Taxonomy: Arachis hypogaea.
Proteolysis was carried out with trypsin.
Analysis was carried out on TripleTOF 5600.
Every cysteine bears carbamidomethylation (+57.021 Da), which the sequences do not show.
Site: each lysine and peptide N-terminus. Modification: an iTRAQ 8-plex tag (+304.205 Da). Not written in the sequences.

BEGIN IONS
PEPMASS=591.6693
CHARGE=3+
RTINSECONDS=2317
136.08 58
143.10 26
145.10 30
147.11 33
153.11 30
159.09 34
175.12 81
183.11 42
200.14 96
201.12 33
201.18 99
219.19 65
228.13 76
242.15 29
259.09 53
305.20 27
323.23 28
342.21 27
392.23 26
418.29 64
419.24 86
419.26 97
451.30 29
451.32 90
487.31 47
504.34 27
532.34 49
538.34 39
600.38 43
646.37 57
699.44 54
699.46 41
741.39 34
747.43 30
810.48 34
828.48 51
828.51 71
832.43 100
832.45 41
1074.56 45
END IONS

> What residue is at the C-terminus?
Arginine, i.e. R.

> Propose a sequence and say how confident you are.
NLNADIEVLQAIR
Confidence in the match: 99%

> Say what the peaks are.
175.12 is y1 | 487.31 is y4 | 600.38 is y5 | 699.46 is y6 | 828.51 is y7 | 419.26 is b1 | 532.34 is b2 | 832.45 is b5 | 1074.56 is b7 | 342.21 is y3-NH3 | 810.48 is y7-H2O | 504.34 is a2